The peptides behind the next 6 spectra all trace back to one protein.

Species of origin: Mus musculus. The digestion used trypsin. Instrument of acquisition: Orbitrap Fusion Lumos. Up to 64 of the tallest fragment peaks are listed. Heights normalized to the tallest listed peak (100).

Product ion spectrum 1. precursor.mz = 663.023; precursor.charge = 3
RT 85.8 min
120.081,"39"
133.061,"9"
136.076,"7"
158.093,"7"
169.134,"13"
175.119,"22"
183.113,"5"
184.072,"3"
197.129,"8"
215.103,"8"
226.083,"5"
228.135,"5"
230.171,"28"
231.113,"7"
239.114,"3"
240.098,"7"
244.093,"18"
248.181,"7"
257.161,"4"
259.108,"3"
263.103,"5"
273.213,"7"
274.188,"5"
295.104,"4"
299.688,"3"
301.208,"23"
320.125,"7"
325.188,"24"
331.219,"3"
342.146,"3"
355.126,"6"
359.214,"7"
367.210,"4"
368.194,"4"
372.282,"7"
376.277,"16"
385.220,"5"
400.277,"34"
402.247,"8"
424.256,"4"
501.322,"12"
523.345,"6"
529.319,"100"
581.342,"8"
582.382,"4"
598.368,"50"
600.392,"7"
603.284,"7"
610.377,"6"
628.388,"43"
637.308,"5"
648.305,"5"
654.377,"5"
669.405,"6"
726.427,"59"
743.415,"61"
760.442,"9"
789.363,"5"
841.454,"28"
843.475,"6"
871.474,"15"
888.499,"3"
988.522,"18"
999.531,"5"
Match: (+229.16)-AVEVDQQFDGAPVQVR (very strong, 99%)
Ions assigned: imm. F 120.081, y1-NH3 158.093, int. PV-CO 169.134, y1 175.119, int. PV 197.129, int. VD 215.103, int. VQ 228.135, whole tag 230.171, int. DQ 244.093, y2-NH3 257.161, int. FD 263.103, a1 273.213, y2 274.188, y5(2+) 299.688, b1 301.208, int. FDG 320.125, int. PVQ 325.188, a2 372.282, y3-NH3 385.220, b2 400.277, y3 402.247, int. PVQV 424.256, b3 529.319, y5-NH3 581.342, y5 598.368, a4 600.392, b4-H2O 610.377, b4 628.388, y6 669.405, y7 726.427, b5 743.415, y8 841.454, a6 843.475, b6 871.474, y9 988.522, b7 999.531

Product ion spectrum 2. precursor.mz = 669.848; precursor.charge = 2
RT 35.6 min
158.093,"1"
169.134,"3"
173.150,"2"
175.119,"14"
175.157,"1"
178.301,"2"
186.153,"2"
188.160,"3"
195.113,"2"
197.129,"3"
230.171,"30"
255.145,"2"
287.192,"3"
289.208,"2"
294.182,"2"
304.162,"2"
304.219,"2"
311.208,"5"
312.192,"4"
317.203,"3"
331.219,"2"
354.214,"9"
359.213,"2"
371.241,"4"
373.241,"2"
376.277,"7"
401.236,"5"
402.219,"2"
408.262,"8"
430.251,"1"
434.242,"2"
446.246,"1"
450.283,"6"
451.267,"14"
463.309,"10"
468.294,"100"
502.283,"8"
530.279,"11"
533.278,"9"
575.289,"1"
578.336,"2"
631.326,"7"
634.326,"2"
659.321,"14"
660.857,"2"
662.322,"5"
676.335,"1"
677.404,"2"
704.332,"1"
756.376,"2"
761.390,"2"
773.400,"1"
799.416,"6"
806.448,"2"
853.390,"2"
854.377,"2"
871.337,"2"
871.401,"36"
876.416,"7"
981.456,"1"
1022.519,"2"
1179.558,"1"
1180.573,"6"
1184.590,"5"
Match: (+229.16)-GNEEPDPPVR (very strong, 99%)
Ions assigned: y1-NH3 158.093, int. PV-CO 169.134, y1 175.119, int. PP 195.113, int. PV 197.129, whole tag 230.171, b1 287.192, int. PPV 294.182, y3-NH3 354.214, y3 371.241, a2 373.241, b2 401.236, y4-H2O 450.283, y4-NH3 451.267, y4 468.294, a3 502.283, b3 530.279, a4 631.326, b4 659.321, b5 756.376, b6-H2O 853.390, b6-NH3 854.377, b6 871.401
Probably co-isolated: (+229.16)-STDEVDSK(+229.16), 2+, precursor 669.86. Ions: y1 376.277, y2 463.309, b3 533.278, y3 578.336, b4 662.322, y4 677.404, b5 761.390, y5 806.448, b6 876.416, y7 1022.519

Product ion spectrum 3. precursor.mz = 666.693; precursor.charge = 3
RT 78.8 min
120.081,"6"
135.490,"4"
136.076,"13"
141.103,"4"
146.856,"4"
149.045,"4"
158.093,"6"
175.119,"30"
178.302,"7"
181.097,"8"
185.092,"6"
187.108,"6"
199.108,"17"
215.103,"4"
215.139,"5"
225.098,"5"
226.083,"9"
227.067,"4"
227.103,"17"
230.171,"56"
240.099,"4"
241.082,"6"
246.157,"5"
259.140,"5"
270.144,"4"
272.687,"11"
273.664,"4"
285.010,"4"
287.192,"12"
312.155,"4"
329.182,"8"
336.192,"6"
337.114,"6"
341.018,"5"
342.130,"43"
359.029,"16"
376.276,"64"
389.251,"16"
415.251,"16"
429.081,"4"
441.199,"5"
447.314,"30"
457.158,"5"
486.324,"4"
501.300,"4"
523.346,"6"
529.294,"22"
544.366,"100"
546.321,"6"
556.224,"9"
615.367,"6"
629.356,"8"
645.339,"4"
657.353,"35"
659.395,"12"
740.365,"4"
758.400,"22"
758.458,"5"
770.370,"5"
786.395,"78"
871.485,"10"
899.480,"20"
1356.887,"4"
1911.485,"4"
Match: (+229.16)-GQNQELPEDVDPAK(+229.16) (very strong, 99%)
Ions assigned: int. DV-CO 187.108, int. PE-CO 199.108, int. DV 215.103, int. PE 227.103, whole tag 230.171, y3(2+) 272.687, b1 287.192, int. VDP 312.155, int. PED 342.130, y1 376.276, b2 415.251, int. PEDV 441.199, y2 447.314, a3 501.300, b3 529.294, y3 544.366, int. PEDVD 556.224, a4 629.356, b4 657.353, y4 659.395, a5 758.400, y5 758.458, b5 786.395, a6 871.485, b6 899.480

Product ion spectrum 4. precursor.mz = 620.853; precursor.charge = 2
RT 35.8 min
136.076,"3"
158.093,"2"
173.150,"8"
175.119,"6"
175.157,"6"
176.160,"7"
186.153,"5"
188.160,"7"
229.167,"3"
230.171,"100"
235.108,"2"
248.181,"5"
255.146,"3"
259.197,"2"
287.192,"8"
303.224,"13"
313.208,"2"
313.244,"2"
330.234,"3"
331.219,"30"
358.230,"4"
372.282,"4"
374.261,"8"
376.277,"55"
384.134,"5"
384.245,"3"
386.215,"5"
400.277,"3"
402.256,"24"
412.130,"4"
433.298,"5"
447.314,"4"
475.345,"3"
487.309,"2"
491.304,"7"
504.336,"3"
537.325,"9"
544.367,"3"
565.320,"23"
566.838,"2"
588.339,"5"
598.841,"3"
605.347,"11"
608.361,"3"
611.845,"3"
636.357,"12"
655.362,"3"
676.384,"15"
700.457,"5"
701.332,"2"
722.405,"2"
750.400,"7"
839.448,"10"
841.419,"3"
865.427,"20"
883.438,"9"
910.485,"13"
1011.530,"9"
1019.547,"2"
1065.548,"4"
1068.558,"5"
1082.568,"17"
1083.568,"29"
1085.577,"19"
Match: (+229.16)-TAYANDK(+229.16) (very strong, 99%)
Ions assigned: imm. Y 136.076, whole tag 230.171, int. AY 235.108, a1 303.224, b1 331.219, a2 374.261, y1 376.277, b2-H2O 384.245, b2 402.256, y2 491.304, a3 537.325, b3 565.320, y3 605.347, a4 608.361, p-H2O(2+) 611.845, b4 636.357, y4 676.384, a5 722.405, b5 750.400, y5 839.448, b6 865.427, y6 910.485

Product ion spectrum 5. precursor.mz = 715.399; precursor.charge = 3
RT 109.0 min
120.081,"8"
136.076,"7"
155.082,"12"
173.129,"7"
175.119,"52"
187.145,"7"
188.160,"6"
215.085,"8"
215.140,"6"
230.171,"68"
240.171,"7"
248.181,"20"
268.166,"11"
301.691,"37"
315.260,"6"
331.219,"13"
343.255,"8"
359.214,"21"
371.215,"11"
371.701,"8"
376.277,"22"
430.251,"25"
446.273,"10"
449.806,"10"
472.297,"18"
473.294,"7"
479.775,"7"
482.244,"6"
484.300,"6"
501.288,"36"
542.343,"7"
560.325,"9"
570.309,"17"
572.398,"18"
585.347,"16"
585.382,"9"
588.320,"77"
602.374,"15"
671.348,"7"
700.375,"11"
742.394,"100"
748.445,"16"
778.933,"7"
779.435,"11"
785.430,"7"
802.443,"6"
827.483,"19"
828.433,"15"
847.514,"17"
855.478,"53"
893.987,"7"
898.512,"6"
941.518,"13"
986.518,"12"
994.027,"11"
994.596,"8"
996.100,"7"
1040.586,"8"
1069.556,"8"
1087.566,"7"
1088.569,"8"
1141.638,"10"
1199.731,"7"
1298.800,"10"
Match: (+229.16)-EAASPGLMTVLQDTLGRR (very strong, 99%)
Ions assigned: int. PG 155.082, y1 175.119, int. TL-CO 187.145, int. TL 215.140, whole tag 230.171, int. PGL 268.166, y5(2+) 301.691, y2 331.219, b1 359.214, y3-NH3 371.215, b2 430.251, a3 473.294, y8(2+) 479.775, y4-NH3 484.300, b3 501.288, a4 560.325, b4-H2O 570.309, y5-NH3 585.347, b4 588.320, y5 602.374, y6-NH3 700.375, b6 742.394, y14(2+) 778.933, y14(2+)+i 779.435, a7 827.483, y7-NH3 828.433, b7 855.478, y8-NH3 941.518, b8 986.518, y9-NH3 1040.586, b9-H2O 1069.556, b9 1087.566, b9+i 1088.569, y10-NH3 1141.638
Probably co-isolated: (+229.16)-LEIYVVTAEGLRPVK(+229.16), 3+, precursor 715.78. Ions: y1 376.277, b2 472.297, y3 572.398, b3 585.382, b4 748.445, b5 847.514, y9 1199.731, y10 1298.800

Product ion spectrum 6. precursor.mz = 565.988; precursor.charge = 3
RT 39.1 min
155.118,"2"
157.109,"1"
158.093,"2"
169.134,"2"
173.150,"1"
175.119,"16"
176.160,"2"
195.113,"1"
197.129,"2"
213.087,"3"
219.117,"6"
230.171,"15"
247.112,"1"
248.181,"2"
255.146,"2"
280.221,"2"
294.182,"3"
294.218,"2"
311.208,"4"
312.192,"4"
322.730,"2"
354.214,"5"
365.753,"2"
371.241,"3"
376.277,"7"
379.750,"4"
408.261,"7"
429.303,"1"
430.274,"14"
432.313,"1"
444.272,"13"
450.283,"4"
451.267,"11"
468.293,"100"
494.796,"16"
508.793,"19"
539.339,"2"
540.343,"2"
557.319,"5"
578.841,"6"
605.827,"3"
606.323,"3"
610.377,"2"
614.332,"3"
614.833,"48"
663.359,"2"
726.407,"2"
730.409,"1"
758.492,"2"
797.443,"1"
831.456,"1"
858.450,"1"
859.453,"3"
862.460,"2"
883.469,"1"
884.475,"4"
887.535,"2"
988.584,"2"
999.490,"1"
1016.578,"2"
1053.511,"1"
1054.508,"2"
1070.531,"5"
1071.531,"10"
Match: (+229.16)-K(+229.16)GNEEPDPPVR (very strong, 99%)
Ions assigned: y1-H2O 157.109, y1-NH3 158.093, int. PV-CO 169.134, y1 175.119, int. PP 195.113, int. PV 197.129, int. PD 213.087, whole tag 230.171, int. PPV 294.182, b1(2+) 294.218, b2(2+) 322.730, y3-NH3 354.214, y3 371.241, b3(2+) 379.750, b4(2+) 444.272, y4-H2O 450.283, y4-NH3 451.267, y4 468.293, b5(2+) 508.793, b6(2+) 557.319, b7-H2O(2+) 605.827, b7-NH3(2+) 606.323, b7(2+) 614.833, b8(2+) 663.359, b3 758.492, b4 887.535, a5 988.584, b5 1016.578

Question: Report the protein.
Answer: Advillin (Avil, O88398).

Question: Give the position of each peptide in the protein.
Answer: EAASPGLMTVLQDTLGRR (213-230), AVEVDQQFDGAPVQVR (460-475), KGNEEPDPPVR (503-513), GNEEPDPPVR (504-513), TAYANDK (599-605), GQNQELPEDVDPAK (767-780).

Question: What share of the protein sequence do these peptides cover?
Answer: The peptides include 66 of the 819 residues of the protein (8%).